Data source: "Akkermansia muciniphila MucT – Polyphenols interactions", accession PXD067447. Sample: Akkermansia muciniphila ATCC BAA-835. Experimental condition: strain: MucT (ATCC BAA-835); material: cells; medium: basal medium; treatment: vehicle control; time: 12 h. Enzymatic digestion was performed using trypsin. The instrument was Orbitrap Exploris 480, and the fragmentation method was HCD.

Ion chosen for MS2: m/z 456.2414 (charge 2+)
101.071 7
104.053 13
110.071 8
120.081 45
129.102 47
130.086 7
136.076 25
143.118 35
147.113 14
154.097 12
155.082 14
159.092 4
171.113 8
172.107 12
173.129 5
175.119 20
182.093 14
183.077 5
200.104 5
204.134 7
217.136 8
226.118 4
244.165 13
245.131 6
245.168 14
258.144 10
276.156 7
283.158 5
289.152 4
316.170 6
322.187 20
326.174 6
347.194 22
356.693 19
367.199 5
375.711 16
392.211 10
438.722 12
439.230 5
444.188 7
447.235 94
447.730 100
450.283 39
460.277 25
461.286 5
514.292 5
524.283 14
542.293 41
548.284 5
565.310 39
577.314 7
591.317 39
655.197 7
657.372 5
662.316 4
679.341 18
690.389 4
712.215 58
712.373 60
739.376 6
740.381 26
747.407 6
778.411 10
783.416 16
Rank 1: QAFDKFR [99%]
PTMs: none; Chemical formula: C42H62N12O11; Monoisotopic mass: 910.4661 Da; Mass error: +2.4 ppm; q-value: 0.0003; Protein: Integrase family protein (Amuc_1378, B2UKS9)
Explained peaks: 175.119 (y(1)); 322.187 (y(2)); 450.283 (y(3)); 565.310 (y(4)); 283.158 (y(4)++); 712.373 (y(5)); 356.693 (y(5)++); 783.416 (y(6)); 392.211 (y(6)++); 200.104 (b(2)); 548.284 (y(4)-NH3); 182.093 (b(2)-H2O); 183.077 (b(2)-NH3); 444.188 (b(4)-H2O); 101.071 (a(1)); 172.107 (a(2)); 447.235 (precursor-H2O++); 447.730 (precursor-NH3++); 120.081 (imm F)
Likely co-fragmented peptide: KKSDYGVMLAEK, charge 3, m/z 456.91; its peaks: 147.113 (y(1)); 276.156 (y(2)); 347.194 (y(3)); 460.277 (y(4)); 591.317 (y(5)); 679.341 (b(6)); 690.389 (y(6)); 747.407 (y(7)); 778.411 (b(7))